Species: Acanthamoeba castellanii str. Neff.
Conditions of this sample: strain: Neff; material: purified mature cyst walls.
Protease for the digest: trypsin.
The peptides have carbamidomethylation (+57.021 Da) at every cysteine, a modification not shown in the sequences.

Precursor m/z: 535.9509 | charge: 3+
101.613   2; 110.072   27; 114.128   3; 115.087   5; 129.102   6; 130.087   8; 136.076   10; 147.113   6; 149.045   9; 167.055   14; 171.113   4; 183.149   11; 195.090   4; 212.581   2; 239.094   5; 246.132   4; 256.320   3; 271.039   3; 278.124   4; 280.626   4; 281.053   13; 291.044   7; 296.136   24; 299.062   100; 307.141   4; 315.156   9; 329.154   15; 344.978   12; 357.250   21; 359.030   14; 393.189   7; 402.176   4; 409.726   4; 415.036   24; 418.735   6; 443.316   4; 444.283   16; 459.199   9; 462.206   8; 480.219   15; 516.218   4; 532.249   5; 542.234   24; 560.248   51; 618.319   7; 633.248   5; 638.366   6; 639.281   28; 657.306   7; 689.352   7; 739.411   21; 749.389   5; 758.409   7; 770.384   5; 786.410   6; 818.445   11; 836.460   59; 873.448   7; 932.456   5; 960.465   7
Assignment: TGHYTPIPTGHSPLK
Reliability: almost certain
Error: -0.1 ppm
Explained intensity: 52%
Bonds covered: 10 of 14
Protein: rRNA pseudouridine synthase, putative (ACA1_075290, L8HFL4)
Species: Acanthamoeba castellanii
Neutral mass: 1604.831 Da
Fragment matches: [(147.113, "y1"), (357.250, "y3"), (444.283, "y4"), (638.366, "y6"), (739.411, "y7"), (836.460, "y8"), (418.735, "y8++"), (296.136, "b3"), (459.199, "b4"), (560.248, "b5"), (280.626, "b5++"), (657.306, "b6"), (329.154, "b6++"), (770.384, "b7"), (129.102, "y1-H2O"), (130.087, "y1-NH3"), (818.445, "y8-H2O"), (409.726, "y8-H2O++"), (278.124, "b3-H2O"), (542.234, "b5-H2O"), (532.249, "a5"), (195.090, "GH internal"), (393.189, "PTGH internal"), (402.176, "HYT internal"), (480.219, "PTGHS internal"), (110.072, "imm H"), (136.076, "imm Y")]